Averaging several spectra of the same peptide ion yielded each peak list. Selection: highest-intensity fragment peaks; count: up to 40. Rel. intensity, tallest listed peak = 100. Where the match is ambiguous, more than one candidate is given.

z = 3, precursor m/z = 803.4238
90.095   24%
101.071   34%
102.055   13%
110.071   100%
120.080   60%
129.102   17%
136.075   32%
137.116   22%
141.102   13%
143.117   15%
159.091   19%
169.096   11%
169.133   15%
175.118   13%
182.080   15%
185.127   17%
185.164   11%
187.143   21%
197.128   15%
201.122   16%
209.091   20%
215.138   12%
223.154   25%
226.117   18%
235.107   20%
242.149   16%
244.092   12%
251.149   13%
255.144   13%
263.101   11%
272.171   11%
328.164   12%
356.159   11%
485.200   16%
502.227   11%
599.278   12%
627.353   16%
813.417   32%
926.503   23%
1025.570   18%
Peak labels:
ion	m/z
y1	175.118
y2	272.171
y6	627.353
y8	813.417
y9	926.503
y10	1025.570
y2-NH3	255.144
a1	101.071
internal AGI	242.149
imm. E	102.055
imm. H	110.071
imm. F	120.080
Putative IDs:
1) QGFELDA[Trimethyl]THGTAIVLGEAGINPR | high
Chemical formula: C106H170N30O34; Backbone bonds with an ion: 6 of 22; Taxon: Escherichia coli

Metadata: The sample was obtained from Escherichia coli. Peptides were fragmented with HCD.